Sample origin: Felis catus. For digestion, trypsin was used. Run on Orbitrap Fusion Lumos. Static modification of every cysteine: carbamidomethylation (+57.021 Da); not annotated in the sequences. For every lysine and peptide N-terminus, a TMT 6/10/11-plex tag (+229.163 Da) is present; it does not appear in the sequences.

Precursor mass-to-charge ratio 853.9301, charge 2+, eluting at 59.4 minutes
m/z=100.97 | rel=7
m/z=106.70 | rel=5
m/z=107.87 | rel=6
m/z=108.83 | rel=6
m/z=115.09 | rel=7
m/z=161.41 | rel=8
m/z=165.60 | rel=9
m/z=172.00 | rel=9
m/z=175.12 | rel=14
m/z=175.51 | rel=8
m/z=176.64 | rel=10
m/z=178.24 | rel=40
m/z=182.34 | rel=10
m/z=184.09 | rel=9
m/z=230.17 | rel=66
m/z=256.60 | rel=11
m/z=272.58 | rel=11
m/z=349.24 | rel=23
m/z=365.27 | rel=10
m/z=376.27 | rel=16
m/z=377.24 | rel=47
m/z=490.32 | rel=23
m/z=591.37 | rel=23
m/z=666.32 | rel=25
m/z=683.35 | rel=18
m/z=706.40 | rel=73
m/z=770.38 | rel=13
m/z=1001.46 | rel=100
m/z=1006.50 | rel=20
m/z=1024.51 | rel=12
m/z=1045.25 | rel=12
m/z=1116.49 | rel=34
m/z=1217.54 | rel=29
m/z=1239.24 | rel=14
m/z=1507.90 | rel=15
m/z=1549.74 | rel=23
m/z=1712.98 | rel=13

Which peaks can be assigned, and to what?
y10 at 1001.46, b4 at 706.40, tag ion at 230.17, b1 at 377.24, y11 at 1116.49, y12 at 1217.54, y6-NH3 at 666.32, a1 at 349.24, b2 at 490.32, b3 at 591.37, b8-H2O at 1006.50, y6 at 683.35, y1 at 175.12, y7 at 770.38, b8 at 1024.51

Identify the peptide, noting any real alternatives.
FLTN[Deamidated]GSSSPPGQER
Match probability: 0.99

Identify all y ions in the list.
y1, y6, y7, y10, y11 and y12.

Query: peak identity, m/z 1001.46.
m/z 1001.46 is due to y10, that is, the last 10 residues (GSSSPPGQER), charge 1+.

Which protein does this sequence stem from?
Myosin heavy chain 14 (MYH14, A0ABI8A7B1), residues 337 to 350.

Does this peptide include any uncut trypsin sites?
Zero missed sites.